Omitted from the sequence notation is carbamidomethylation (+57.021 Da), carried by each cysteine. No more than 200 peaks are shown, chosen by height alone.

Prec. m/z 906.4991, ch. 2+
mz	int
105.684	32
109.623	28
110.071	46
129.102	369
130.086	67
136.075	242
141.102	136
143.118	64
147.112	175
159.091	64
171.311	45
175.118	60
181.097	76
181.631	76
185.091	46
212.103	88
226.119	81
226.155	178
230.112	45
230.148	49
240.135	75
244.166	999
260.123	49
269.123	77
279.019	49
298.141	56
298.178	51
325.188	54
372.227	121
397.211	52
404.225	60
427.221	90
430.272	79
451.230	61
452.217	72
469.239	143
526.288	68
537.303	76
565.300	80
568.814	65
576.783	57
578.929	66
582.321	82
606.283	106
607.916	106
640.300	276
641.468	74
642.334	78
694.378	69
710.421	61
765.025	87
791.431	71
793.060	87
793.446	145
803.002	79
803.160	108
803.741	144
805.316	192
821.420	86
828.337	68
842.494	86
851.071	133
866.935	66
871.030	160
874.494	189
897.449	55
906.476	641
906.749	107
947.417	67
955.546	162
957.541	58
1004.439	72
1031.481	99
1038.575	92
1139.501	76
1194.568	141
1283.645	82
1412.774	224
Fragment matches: 129.102 y1-H2O, 130.086 y1-NH3, 147.112 y1, 226.155 y2-H2O, 230.148 a3, 240.135 b3-H2O, 244.166 y2, 269.123 int. GPN, 325.188 int. PNL, 430.272 y4, 451.230 b5-H2O, 452.217 b5-NH3, 469.239 b5, 526.288 int. PSLEV, 565.300 b6-NH3, 568.814 b11-H2O^2+, 582.321 b6, 642.334 b12^2+, 710.421 b7, 874.494 precursor-CH4SO^2+, 955.546 y9, 1038.575 y10-CH4SO, 1283.645 b12
Candidates:
#1 LSGPNLKM[Oxidation]PSLEVSVPK 99%
Chemical formula: C80H138N20O25S
Calculated monoisotopic mass: 1810.9863 Da
Protein: AHNAK nucleoprotein (Ahnak, E9Q616)
Precursor neutral mass: 1810.984 Da
Residues the ladder does not order: L1-N5, P9-E12, S14-V15

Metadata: Biological source: Mus musculus. Sample conditions: material: keratinocytes; genotype: Cre-inducible TurboID-MAP3K1 transgenic. The enzyme used for digestion was trypsin. The fragmentation method was HCD, and the measurements were made on Orbitrap Eclipse.